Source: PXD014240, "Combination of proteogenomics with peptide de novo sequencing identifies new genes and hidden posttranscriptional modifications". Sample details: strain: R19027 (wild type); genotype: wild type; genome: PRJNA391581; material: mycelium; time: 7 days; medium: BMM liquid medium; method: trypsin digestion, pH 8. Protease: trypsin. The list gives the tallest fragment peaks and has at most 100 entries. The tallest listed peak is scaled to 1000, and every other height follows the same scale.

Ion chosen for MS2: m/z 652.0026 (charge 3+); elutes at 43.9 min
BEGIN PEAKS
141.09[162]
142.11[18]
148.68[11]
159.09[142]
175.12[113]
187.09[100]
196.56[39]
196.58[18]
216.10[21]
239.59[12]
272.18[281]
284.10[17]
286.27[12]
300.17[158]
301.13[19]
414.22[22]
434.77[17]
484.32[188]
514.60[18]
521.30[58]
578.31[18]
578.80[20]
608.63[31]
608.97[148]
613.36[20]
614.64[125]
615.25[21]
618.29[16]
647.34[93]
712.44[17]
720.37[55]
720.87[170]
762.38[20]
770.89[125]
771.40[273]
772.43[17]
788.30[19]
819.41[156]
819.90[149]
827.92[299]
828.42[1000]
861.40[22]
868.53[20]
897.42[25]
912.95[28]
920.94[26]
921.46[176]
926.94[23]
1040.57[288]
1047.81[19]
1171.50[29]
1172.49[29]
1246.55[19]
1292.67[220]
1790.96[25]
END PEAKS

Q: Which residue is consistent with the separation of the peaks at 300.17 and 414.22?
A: With a residue mass of 114.04, asparagine (N) matches the gap of 114.05.

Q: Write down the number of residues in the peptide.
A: The peptide is 16 residues long.

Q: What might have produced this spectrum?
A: LWNTFHDGDRVEPIVR (99%)

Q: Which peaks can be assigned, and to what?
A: 159.09 immonium W, 175.12 y1, 216.10 NT internal, 272.18 a2, 300.17 b2, 301.13 WN internal, 414.22 b3, 434.77 y7++, 484.32 y4, 578.31 y10++, 613.36 y5, 712.44 y6, 720.37 y12++, 762.38 y13-NH3++, 770.89 y13++, 827.92 y14++, 868.53 y7, 1292.67 y11

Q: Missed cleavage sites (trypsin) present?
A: Cleavage was missed after R10, for a total of 1.

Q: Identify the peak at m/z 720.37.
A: The annotation at m/z 720.37 is y12++, which stands for the last 12 residues (FHDGDRVEPIVR), charge 2+.

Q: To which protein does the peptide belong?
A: NADP-dependent oxidoreductase domain-containing protein (SMACR_04649, A0A8S8ZGR5), residues 190 to 205.